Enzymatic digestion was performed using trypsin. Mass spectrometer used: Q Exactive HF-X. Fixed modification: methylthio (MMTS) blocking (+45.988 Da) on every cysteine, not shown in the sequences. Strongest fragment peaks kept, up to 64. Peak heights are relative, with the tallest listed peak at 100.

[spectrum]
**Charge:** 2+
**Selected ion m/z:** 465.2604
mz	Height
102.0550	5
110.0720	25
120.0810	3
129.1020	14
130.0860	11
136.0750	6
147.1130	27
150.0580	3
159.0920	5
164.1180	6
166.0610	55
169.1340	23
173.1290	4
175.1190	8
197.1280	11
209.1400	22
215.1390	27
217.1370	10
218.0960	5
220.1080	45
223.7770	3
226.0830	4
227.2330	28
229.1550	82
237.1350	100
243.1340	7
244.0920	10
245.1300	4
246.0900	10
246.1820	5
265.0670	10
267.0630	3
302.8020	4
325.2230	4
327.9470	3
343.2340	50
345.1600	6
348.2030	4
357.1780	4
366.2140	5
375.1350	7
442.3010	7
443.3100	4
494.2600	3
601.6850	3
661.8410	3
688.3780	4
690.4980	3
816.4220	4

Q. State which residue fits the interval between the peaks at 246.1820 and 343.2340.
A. Between the peaks lies a gap of 97.0520, matching proline (P), for which the residue mass is 97.0528.

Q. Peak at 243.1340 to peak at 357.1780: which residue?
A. Spacing 114.0440 -> asparagine (N), residue mass 114.0429.

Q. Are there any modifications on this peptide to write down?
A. No modifications to list.

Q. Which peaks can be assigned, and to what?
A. 147.1130 -> y1 +K | 246.1820 -> y2 +V | 343.2340 -> y3 +P | 442.3010 -> y4 +V | 816.4220 -> y7 +ENM | 243.1340 -> b2 +IE | 357.1780 -> b3 +N | 129.1020 -> y1-H2O | 130.0860 -> y1-NH3 | 229.1550 -> y2-NH3 | 325.2230 -> y3-H2O | 215.1390 -> a2 | 345.1600 -> int NMV | 375.1350 -> int ENM | 102.0550 -> imm. E

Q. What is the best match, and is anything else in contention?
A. IENMVPVK, probability 99%

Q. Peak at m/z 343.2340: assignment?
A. For m/z 343.2340, the assignment is y3: the last 3 residues (PVK), charge 1+.

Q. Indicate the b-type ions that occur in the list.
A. b2 and b3.

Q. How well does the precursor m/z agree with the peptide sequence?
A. theoretical_mz=465.2599; error=+1.1 ppm.